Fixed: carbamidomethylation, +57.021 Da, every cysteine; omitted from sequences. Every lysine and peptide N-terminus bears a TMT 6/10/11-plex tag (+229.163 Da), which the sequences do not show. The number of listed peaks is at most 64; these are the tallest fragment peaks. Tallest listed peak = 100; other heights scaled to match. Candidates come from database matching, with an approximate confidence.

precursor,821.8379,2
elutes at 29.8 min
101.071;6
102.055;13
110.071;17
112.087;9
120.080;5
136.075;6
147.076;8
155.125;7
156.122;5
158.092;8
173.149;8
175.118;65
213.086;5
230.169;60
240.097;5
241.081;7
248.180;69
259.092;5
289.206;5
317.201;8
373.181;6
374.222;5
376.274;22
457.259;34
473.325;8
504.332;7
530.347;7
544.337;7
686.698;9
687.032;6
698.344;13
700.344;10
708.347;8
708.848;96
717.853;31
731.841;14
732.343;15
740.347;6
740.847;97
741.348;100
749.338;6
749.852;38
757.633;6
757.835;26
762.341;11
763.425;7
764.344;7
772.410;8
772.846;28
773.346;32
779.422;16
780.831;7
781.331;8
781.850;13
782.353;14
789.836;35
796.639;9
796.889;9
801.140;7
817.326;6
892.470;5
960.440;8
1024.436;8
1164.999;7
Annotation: 175.118 = y1 +R, 317.201 = b1 +S, 374.222 = b2 +G, 817.326 = b5 +T[+79.9663]FD, 158.092 = y1-NH3, 373.181 = y3-CH4SO, 762.341 = y6-CH4SO, 1024.436 = y8-CH4SO, 457.259 = b3-H3PO4, 289.206 = a1, 772.846 = prec-H3PO4++, 789.836 = prec-CH4SO++, 102.055 = imm E, 112.087 = imm R-NH3, 120.080 = imm F, 230.169 = cleaved tag, 773.346 = prec-H3PO4++ isotope
Candidates:
* SGT[+79.9663]FDM[+15.9949]LEM[+15.9949]DR: 90%
PTMs: phosphorylation on T3, oxidation on M6 and oxidation on M9 | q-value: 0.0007 | Protein match: 4'-phosphopantetheine phosphatase (pank4, A0A8M2B2I2) | Residues: 404-414 | Organism: Danio rerio | Measured neutral mass: 1641.661 Da

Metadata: Source species: Danio rerio. Conditions of this sample: material: liver; extract: IMAC phosphopeptide enrichment; tmt mix: wild type and elovl6 knockout livers. Proteins were subjected to digestion with trypsin. MS instrument: Q Exactive Plus | fragmentation: HCD.